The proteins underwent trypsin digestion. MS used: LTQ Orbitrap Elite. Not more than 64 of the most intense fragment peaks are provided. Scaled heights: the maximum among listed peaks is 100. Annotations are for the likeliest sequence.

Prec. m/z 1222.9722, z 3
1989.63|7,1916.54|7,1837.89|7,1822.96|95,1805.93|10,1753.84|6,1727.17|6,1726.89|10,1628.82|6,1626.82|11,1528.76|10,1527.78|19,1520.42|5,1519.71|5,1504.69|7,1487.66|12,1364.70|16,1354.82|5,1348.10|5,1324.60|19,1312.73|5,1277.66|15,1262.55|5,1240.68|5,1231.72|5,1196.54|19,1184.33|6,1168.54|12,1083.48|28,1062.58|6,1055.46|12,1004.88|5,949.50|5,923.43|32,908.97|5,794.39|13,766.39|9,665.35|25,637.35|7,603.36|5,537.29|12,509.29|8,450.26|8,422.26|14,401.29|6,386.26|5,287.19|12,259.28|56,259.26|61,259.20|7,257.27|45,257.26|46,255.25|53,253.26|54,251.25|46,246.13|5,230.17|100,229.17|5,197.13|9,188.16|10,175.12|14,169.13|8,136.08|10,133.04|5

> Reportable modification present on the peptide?
Yes, the peptide is modified: a TMT 6/10/11-plex tag on the N-terminus, carbamidomethylation on C7 and a TMT 6/10/11-plex tag on K11.

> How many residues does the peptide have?
Its length is 27 residues.

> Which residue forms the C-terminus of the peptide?
R (arginine).

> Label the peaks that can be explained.
m/z 133.04: Imm-C(cam)
m/z 136.08: Imm-Y
m/z 175.12: y1
m/z 230.17: cleaved tag
m/z 259.20: a1
m/z 287.19: b1
m/z 401.29: y3
m/z 422.26: a2
m/z 450.26: b2
m/z 509.29: a3
m/z 537.29: b3
m/z 603.36: y5
m/z 637.35: a4
m/z 665.35: b4
m/z 766.39: a5
m/z 794.39: b5
m/z 923.43: b6
m/z 949.50: y8
m/z 1055.46: a7
m/z 1062.58: y9
m/z 1083.48: b7
m/z 1196.54: b8
m/z 1277.66: y11
m/z 1324.60: b9
m/z 1364.70: y12
m/z 1487.66: b10
m/z 1527.78: y13
m/z 1626.82: y14
m/z 1805.93: y16-NH3
m/z 1822.96: y16

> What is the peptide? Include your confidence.
[TMT6plex]-GYSQEEC[Carbamidomethyl]LQYK[TMT6plex]PVVYSNTIQSMMAIIR, probability 99%

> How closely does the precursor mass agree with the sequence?
Taking 1222.9627 as the calculated m/z, the error equals +7.8 ppm.

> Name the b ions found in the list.
b1, b2, b3, b4, b5, b6, b7, b8, b9 and b10.